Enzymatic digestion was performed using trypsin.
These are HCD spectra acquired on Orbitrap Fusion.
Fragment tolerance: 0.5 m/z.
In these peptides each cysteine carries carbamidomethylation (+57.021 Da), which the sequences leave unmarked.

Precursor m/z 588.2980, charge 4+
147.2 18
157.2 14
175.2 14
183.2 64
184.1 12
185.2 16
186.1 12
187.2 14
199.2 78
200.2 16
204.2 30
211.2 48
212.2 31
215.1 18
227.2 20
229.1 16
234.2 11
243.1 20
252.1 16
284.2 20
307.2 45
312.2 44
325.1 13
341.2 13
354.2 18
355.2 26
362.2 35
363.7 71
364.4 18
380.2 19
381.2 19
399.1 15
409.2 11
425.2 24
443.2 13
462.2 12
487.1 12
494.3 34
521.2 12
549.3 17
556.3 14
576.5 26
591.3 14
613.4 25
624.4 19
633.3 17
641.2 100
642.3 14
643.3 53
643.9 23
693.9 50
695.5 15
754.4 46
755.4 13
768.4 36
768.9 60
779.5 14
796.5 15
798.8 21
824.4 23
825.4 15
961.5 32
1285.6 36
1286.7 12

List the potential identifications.
LEHNFLPLTPNLHEAFDGTGK (prob. 99%)

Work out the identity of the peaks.
641.2 -> b5+, 643.3 -> y12++, 693.9 -> y13++, 754.4 -> b6+, 1285.6 -> y12+, 362.2 -> y4+, 494.3 -> b4+, 961.5 -> y9+, 204.2 -> y2+, 576.5 -> b15+++, 613.4 -> a5+, 824.4 -> y8+, 798.8 -> y15++, 243.1 -> b2+, 624.4 -> y6+, 380.2 -> b3+, 147.2 -> y1+, 215.1 -> a2+, 825.4 -> y8+ isotope, 695.5 -> b12++, 642.3 -> b5+ isotope, 187.2 -> y2-NH3+, 755.4 -> b6+ isotope, 1286.7 -> y12+ isotope

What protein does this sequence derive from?
Uncharacterized protein (AB1Y20_022738, A0AB34JIG0), residues 405 to 425; it is shared, with other genes numbering 2.

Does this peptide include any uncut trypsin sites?
None present.